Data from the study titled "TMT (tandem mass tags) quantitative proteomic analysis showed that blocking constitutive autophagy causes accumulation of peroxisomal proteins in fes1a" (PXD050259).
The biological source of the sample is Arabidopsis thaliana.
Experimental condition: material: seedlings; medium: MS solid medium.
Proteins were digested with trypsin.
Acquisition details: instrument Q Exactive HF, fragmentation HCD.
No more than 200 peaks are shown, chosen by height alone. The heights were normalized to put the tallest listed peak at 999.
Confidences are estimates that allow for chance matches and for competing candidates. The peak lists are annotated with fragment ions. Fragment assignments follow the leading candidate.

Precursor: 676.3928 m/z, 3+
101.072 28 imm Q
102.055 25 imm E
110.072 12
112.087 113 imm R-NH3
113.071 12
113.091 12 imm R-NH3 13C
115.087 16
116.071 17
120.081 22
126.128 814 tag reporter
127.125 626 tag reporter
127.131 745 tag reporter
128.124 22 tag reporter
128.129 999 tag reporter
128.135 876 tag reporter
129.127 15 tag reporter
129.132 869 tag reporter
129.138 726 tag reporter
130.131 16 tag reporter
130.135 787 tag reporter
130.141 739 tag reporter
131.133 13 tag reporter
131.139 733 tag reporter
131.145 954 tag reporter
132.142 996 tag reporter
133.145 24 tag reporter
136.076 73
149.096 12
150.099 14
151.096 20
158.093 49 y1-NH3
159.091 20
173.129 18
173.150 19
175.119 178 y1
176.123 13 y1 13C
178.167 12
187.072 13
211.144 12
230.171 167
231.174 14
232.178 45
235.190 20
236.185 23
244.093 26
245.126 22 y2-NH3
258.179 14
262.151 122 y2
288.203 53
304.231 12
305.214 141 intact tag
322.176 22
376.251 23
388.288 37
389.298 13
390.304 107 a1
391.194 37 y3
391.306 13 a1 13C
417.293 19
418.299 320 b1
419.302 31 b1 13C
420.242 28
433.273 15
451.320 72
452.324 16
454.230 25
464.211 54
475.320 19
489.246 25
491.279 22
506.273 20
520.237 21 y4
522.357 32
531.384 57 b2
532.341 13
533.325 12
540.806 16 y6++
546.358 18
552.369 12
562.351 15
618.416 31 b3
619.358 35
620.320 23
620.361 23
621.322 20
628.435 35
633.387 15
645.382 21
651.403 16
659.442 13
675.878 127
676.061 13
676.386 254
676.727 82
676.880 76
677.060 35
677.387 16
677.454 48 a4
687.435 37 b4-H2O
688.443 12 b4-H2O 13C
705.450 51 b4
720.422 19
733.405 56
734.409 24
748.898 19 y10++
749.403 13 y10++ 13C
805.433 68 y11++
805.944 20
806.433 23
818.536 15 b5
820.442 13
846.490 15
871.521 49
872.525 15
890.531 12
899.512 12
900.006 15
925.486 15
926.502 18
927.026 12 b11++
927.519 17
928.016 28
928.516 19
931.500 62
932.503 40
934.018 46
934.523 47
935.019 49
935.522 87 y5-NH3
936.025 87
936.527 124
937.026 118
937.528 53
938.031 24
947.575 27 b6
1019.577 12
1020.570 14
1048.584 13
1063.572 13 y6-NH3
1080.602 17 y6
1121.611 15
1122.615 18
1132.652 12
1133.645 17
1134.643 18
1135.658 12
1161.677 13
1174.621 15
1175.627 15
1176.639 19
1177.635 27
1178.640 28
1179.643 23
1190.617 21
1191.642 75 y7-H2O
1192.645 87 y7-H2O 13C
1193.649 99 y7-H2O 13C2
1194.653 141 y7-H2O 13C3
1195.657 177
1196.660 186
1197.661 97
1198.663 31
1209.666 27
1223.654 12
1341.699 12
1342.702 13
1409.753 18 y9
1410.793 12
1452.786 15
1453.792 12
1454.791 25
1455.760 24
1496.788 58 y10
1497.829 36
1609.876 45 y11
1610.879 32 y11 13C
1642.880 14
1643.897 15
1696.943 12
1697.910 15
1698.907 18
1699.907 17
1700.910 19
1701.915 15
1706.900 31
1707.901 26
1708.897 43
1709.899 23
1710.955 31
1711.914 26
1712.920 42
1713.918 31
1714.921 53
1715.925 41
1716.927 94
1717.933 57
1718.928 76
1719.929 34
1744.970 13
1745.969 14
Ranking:
- [+304.2071]-IISSIEQK[+304.2071]EESR | 0.99
PTMs: a TMTpro tag on the N-terminus and a TMTpro tag on K8
Chemical formula: C75[13C]14H153N19[15N]4O29
Mass error: +0.5 ppm
Intensity explained: 72%
Measured neutral mass: 2026.157 Da
Order taken from the database: Q7-K8